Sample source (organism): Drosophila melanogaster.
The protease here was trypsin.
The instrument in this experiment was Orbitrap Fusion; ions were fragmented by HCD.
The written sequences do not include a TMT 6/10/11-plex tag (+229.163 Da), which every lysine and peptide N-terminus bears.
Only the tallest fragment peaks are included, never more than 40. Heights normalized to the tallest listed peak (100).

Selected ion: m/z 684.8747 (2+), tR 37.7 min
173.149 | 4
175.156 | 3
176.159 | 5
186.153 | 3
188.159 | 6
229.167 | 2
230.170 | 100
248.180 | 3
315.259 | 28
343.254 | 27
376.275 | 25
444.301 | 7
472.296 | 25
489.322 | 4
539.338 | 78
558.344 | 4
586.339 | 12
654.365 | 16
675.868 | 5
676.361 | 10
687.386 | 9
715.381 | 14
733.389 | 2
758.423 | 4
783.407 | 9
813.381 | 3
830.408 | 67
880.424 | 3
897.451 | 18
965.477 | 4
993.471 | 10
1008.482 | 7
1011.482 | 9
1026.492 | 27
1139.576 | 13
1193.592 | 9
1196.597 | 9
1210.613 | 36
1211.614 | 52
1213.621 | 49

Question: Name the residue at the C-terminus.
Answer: Lysine, written K.

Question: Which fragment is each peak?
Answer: y1 +K (376.275), y2 +Y (539.338), y3 +D (654.365), y4 +E (783.407), y5 +N (897.451), y6 +E (1026.492), b1 +I (343.254), b2 +E (472.296), b3 +N (586.339), b4 +E (715.381), b5 +D (830.408), b6 +Y (993.471), y5-NH3 (880.424), y6-H2O (1008.482), b5-NH3 (813.381), a1 (315.259), a2 (444.301), a3 (558.344), a4 (687.386), a6 (965.477), parent-H2O²⁺ (675.868), parent-NH3²⁺ (676.361), cleaved tag (230.170)

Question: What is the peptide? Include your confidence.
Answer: IENEDYK (99%)

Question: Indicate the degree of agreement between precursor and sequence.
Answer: Calculated m/z: 684.8742; error: +0.7 ppm.